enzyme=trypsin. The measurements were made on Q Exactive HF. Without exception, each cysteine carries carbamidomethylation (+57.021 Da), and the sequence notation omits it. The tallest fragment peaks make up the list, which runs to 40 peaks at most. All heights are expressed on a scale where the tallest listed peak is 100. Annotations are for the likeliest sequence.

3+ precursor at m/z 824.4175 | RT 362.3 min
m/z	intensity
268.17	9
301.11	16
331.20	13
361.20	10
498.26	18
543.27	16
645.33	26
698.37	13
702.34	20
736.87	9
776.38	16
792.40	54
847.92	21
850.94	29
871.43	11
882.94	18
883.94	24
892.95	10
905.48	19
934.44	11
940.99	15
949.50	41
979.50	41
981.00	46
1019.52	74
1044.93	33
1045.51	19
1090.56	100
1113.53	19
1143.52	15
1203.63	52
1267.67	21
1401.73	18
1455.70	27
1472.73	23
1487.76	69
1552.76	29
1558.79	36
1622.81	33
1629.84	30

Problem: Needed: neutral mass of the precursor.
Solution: By the relation M = (m/z − 1.00728) × 3, M is 2470.231 Da.

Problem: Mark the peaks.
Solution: y2 +WR (361.20); y3 +H (498.26); y4 +F (645.33); y5 +F (792.40); y6 +I (905.48); y7 +N (1019.52); y8 +A (1090.56); y9 +L (1203.63); y12(2+) +SNM(ox) (776.38); y15(2+) +AAA (882.94); y17(2+) +PV (981.00); b3 +NGE (301.11); y12-CH4SO (1487.76); y13-CH4SO (1558.79); y15-CH4SO(2+) (850.94); int PVA (268.17)

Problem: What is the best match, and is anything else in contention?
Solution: NGEPIPVAAASNM(ox)LANIFFHWR 99%

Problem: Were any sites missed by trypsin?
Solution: No, none.